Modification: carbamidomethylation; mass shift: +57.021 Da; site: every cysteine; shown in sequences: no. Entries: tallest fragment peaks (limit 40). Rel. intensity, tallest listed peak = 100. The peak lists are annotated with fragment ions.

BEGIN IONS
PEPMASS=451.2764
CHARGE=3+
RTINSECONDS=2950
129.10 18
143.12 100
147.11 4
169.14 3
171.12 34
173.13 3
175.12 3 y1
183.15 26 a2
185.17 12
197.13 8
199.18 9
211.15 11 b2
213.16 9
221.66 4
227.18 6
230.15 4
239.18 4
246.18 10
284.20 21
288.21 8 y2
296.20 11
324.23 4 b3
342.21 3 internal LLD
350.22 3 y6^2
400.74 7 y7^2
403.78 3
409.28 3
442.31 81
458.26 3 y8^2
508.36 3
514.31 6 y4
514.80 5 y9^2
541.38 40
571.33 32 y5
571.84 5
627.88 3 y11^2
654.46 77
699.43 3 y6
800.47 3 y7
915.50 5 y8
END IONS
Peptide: PILLDTKGPEIR [confident, 99%]
Matched intensity: 21%
Bond coverage: 10 of 11
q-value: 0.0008
Protein: Pyruvate kinase (pyk, A0A1D2LXA8)
Precursor neutral mass: 1350.807 Da
Termini: one end was not made by the enzyme
Stretches of unproven order: P9-E10

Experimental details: Recorded for this sample: material: bacterial cells; medium: meat simulation medium; time: exponential growth phase. Proteolytic enzyme: trypsin. The spectra come from Q Exactive HF-X, and fragmentation was by HCD.